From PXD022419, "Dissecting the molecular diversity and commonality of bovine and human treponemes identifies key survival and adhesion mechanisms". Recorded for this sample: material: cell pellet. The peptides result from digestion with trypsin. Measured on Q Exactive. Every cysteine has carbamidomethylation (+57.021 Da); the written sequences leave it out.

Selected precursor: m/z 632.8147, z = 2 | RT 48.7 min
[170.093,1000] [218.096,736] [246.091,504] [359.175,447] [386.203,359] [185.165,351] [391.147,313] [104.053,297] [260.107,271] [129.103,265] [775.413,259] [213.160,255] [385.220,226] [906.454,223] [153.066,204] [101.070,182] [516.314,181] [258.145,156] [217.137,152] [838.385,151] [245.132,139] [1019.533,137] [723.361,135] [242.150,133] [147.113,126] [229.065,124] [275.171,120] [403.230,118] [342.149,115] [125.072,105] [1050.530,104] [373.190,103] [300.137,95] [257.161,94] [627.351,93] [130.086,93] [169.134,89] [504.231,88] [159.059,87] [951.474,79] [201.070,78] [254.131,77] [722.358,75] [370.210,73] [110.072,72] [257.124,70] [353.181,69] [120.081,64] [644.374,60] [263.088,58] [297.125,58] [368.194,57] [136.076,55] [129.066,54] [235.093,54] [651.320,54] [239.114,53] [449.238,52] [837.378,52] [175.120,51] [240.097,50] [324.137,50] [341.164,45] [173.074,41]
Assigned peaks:
- y1+, 147.113
- y2+, 275.171
- y3+, 403.230
- y4+, 516.314
- y5+, 644.374
- y6+, 775.413
- y7+, 906.454
- y8+, 1019.533
- b2+, 246.091
- b3+, 359.175
- y1-H2O+, 129.103
- y1-NH3+, 130.086
- y2-H2O+, 257.161
- y2-NH3+, 258.145
- y3-H2O+, 385.220
- y3-NH3+, 386.203
- y5-NH3+, 627.351
- b2-NH3+, 229.065
- b3-H2O+, 341.164
- b3-NH3+, 342.149
- a2+, 218.096
- internal ML-CO, 217.137
- internal MM-CO, 235.093
- internal QI, 242.150
- internal ML, 245.132
- internal QQ, 257.124
- internal MQ, 260.107
- internal MM, 263.088
- internal QIQ, 370.210
- internal MQI, 373.190
- internal MMQ, 391.147
- internal LMMQ, 504.231
- immonium Q, 101.070
- immonium M, 104.053
Leading candidate: NMLMMQIQQK
Estimated probability: 99%
PTMs: none; Molecular formula: C52H93N15O15S3; Calculated monoisotopic mass: 1263.6138 Da; Matched intensity: 63%; Bond coverage: 8 of 9; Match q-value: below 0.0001; Residues whose order the peaks leave open: N1-M2